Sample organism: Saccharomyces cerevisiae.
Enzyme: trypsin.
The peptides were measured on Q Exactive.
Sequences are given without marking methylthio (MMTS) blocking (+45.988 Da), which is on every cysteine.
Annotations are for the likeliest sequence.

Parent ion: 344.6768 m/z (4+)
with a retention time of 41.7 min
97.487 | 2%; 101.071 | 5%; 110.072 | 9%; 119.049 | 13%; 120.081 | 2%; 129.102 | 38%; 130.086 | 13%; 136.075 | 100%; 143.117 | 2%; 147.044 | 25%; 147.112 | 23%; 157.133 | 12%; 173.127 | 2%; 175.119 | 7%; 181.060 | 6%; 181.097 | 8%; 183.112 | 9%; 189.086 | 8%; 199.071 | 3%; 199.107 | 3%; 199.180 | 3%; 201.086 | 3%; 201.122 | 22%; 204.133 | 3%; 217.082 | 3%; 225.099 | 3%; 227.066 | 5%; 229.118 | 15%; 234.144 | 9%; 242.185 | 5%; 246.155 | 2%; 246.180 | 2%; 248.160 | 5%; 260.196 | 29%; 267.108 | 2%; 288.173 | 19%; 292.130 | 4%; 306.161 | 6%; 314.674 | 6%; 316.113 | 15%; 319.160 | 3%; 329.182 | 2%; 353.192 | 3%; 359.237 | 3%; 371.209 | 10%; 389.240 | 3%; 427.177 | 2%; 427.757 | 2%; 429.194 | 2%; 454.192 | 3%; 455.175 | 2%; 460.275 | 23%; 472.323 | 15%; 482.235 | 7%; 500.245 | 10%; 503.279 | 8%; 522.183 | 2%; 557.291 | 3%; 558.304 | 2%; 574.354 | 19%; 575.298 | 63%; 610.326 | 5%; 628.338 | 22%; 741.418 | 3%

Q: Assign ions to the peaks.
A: immonium Y 136.08, y(1)-H2O 129.10, y(1) 147.11, y(5) 628.34, y(1)-NH3 130.09, y(4) 500.25, y(2) 234.14, immonium H 110.07, y(4)-H2O 482.24, y(5)(2+) 314.67, y(5)-NH3(2+) 306.16, immonium Q 101.07, y(5)-H2O 610.33, b(2) 292.13, y(6) 741.42, y(3)-H2O 353.19, b(4) 522.18, y(7)(2+) 427.76

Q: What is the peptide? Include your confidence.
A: YQDDLIKEHSK, 99%

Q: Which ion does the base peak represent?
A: That's immonium Y at m/z 136.075, in other words the immonium ion of tyrosine.

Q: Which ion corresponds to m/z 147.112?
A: Assignment for m/z 147.112: y(1), i.e. the last residue (K), charge 1+.

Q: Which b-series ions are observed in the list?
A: b2 and b4.

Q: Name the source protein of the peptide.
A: Hsp90 co-chaperone HCH1 (HCH1, P53834), residues 139 to 149.